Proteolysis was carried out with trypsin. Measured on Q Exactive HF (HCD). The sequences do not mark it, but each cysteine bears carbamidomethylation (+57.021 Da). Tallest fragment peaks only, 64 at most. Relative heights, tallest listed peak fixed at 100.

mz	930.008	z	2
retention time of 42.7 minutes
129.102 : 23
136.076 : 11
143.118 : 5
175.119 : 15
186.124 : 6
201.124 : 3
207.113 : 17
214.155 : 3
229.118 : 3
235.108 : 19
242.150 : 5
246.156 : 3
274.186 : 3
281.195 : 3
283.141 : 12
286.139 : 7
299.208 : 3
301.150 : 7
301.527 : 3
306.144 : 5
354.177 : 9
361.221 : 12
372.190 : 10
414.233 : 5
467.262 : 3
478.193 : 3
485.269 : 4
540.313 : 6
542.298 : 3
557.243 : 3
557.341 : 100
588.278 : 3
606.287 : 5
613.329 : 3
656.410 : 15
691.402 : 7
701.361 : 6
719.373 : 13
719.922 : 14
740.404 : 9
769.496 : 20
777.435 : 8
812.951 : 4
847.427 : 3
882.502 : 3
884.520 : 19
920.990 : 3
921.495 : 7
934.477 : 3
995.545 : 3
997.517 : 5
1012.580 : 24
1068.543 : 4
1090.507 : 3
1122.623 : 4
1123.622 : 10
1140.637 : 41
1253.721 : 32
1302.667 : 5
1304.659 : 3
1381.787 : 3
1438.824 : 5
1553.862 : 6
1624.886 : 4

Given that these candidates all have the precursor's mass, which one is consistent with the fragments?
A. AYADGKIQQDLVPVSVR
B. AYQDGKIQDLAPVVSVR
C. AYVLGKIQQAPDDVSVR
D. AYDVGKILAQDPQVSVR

A; AYADGKIQQDLVPVSVR.

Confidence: 99%
Ion assignments: 136.076 [Imm-Y] | 175.119 [y1] | 186.124 [internal GK] | 201.124 [internal DL-CO] | 207.113 [a2] | 214.155 [internal IQ-CO] | 229.118 [internal DL] | 235.108 [b2] | 242.150 [internal IQ] | 274.186 [y2] | 299.208 [internal GKI] | 301.150 [internal DGK] | 306.144 [b3] | 361.221 [y3] | 372.190 [internal ADGK] | 414.233 [internal DGKI] | 478.193 [b5] | 540.313 [y5-NH3] | 557.341 [y5] | 588.278 [b6-H2O] | 606.287 [b6] | 656.410 [y6] | 691.402 [y12++] | 701.361 [b7-H2O] | 719.373 [b7] | 719.922 [y13++] | 769.496 [y7] | 777.435 [y14++] | 812.951 [y15++] | 847.427 [b8] | 884.520 [y8] | 920.990 [precursor-H2O++] | 921.495 [precursor-NH3++] | 995.545 [y9-NH3] | 1012.580 [y9] | 1090.507 [b10] | 1122.623 [y10-H2O] | 1123.622 [y10-NH3] | 1140.637 [y10] | 1253.721 [y11] | 1302.667 [b12] | 1438.824 [y13] | 1553.862 [y14] | 1624.886 [y15]